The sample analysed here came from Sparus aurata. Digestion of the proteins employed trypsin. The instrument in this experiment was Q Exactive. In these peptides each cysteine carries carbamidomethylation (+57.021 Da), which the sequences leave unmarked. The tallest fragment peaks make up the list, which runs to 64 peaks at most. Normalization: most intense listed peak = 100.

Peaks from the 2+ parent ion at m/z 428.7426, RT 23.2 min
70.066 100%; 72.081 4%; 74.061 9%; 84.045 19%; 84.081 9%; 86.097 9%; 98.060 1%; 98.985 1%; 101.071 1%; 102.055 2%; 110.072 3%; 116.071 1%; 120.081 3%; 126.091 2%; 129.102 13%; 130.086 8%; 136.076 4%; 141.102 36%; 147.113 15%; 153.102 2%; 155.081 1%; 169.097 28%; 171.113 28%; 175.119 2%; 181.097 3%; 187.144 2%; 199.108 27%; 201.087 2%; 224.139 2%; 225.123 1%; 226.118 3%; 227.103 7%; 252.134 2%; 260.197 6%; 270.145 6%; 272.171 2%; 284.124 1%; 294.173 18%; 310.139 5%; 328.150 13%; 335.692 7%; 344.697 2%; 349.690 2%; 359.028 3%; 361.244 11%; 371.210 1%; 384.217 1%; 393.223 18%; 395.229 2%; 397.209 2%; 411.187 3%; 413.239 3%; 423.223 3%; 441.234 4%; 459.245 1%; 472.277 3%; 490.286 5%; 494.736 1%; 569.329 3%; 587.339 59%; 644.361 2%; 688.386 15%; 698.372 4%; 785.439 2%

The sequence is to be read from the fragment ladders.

The precursor at m/z 428.7426 with charge 2+ has a neutral mass of 855.471 Da.

y series read C-terminus first; origin at water plus a proton (19.018):
y1 147.113: +128.095 = K
y2 260.197: +113.084 = L/I
y3 361.244: +101.047 = T
y4 490.286: +129.042 = E
y5 587.339: +97.053 = P
y6 688.386: +101.047 = T
y7 785.439: +97.053 = P
Beyond the last y ion, up to the whole peptide (MH+): 71.04 = A

b series, reading in from the N-terminus, initial value a proton (1.007):
b2 169.097: +168.090 = possibly A + P
b3 270.145: +101.048 = T

The match is the peptide APTPETLK. Its calculated mass is 855.470 Da. Telling L from I takes more than these masses.

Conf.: 99%
Labelled peaks: 147.113 = y1; 260.197 = y2; 361.244 = y3; 490.286 = y4; 587.339 = y5; 294.173 = y5^2; 688.386 = y6; 344.697 = y6^2; 785.439 = y7; 393.223 = y7^2; 169.097 = b2; 270.145 = b3; 129.102 = y1-H2O; 130.086 = y1-NH3; 472.277 = y4-H2O; 569.329 = y5-H2O; 335.692 = y6-H2O^2; 384.217 = y7-H2O^2; 252.134 = b3-H2O; 141.102 = a2; 171.113 = int. PT-CO; 181.097 = int. PT-H2O; 199.108 = int. PT; 227.103 = int. PE; 310.139 = int. TPE-H2O; 328.150 = int. TPE; 441.234 = int. PETL; 70.066 = imm(P); 74.061 = imm(T); 84.045 = imm(E-H2O); 84.081 = imm(K-NH3); 86.097 = imm(L/I); 102.055 = imm(E)